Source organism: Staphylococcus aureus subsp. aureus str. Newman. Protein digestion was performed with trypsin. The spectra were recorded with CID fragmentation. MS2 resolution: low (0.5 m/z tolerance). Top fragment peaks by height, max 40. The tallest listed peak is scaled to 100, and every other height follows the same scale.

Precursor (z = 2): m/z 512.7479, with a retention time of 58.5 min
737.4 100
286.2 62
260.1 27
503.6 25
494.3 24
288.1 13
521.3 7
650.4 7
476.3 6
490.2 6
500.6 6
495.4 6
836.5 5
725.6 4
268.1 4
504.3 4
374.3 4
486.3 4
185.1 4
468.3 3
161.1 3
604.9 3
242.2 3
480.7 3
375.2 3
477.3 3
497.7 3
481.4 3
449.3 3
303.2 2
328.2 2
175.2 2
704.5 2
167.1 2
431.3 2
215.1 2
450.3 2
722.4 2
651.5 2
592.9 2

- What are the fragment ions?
  161.1: a1
175.2: y1
260.1: a2
286.2: y2-NH3
288.1: b2
303.2: y2
374.3: y3
375.2: b3
476.3: a4
486.3: b4-H2O
503.6: parent-H2O++
521.3: y4
650.4: y5
651.5: y5 M+1
722.4: b6
737.4: y6
836.5: y7

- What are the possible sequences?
  #1 (+57.02)-MVSEFAQR, 90%